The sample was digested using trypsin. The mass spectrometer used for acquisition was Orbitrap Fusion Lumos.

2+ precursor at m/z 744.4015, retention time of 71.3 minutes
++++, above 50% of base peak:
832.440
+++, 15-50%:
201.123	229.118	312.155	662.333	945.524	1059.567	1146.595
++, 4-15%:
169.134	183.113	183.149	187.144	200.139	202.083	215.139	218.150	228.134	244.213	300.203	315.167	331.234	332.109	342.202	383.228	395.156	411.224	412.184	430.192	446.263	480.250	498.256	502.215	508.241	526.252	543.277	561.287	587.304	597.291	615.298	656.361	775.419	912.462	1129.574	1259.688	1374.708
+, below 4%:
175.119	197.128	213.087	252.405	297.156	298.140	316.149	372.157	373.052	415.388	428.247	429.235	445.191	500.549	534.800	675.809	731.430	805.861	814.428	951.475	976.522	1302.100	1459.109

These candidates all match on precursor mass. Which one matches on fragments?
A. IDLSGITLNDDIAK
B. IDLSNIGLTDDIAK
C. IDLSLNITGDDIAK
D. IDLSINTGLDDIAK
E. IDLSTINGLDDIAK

B = IDLSNIGLTDDIAK. Matched fragment ions of the b and y series: 11 for A, 17 for B, 13 for C, 14 for D and 12 for E.

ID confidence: 99%
Peak annotations:
  187.144 internal LT-CO
  197.128 internal LT-H2O
  200.139 y2-H2O
  201.123 a2
  202.083 internal SN
  215.139 internal LT
  218.150 y2
  228.134 internal NI
  229.118 b2
  297.156 internal LSN-H2O
  298.140 internal DLS-H2O
  315.167 internal LSN
  316.149 internal DLS
  331.234 y3
  332.109 internal TDD
  342.202 b3
  411.224 b4-H2O
  428.247 y4-H2O
  429.235 b4
  430.192 internal DLSN
  445.191 internal LTDD
  446.263 y4
  526.252 b5-NH3
  543.277 b5
  561.287 y5
  656.361 b6
  662.333 y6
  775.419 y7
  814.428 y8-H2O
  832.440 y8
  945.524 y9
  1059.567 y10
  1129.574 y11-NH3
  1146.595 y11
  1259.688 y12
  1374.708 y13